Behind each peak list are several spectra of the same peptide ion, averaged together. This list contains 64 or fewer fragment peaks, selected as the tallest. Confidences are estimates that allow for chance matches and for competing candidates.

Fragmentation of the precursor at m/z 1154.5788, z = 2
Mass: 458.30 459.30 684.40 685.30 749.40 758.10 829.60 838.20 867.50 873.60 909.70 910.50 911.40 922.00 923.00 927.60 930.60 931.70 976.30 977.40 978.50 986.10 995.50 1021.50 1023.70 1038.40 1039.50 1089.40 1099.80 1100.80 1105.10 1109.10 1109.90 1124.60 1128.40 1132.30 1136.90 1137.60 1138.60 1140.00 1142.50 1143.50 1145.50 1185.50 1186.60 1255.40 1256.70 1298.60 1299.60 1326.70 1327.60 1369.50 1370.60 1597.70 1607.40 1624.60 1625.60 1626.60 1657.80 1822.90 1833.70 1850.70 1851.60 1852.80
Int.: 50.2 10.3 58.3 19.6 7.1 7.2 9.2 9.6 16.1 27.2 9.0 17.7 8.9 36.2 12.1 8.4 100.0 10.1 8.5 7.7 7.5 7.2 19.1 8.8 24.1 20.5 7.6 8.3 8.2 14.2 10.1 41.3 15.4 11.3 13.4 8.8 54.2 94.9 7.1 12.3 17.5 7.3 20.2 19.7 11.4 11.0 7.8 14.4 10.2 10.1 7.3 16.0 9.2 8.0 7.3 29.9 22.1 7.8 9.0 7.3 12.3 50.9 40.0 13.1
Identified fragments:
458.30	y4
684.40	y6 +PE
927.60	y8 +SR
758.10	y13++
838.20	y14++ +C(cam)
873.60	y15++ +A
930.60	y16++ +N
1023.70	y18++ +GE
1105.10	y19++ +Y
922.00	b8
1624.60	b14
1850.70	b16 +PE
910.50	y8-NH3
1038.40	y9-NH3
1185.50	y10-NH3
1298.60	y11-NH3
1657.80	y14-NH3
986.10	y17-H2O++
976.30	b9-NH3
1089.40	b10-NH3
1607.40	b14-NH3
1833.70	b16-NH3
1822.90	a16
1145.50	prec-H2O++
459.30	y4 M+1
685.30	y6 M+1
911.40	y8-NH3 M+1
923.00	b8 M+1
1039.50	y9-NH3 M+1
1186.60	y10-NH3 M+1
1299.60	y11-NH3 M+1
1625.60	b14 M+1
1851.60	b16 M+1
Putative peptide: VYGENAC(cam)QALFQSRPEAIVR 0.99
Elemental formula: C100H158N30O31S; Share of listed intensity explained: 59%; From protein: Uncharacterized tRNA/rRNA methyltransferase YfiF (yfiF, P0AGJ5)

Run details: The biological source of the sample is Escherichia coli. Fragmented by CID. Low-resolution MS/MS; allow 0.5 m/z on fragment masses.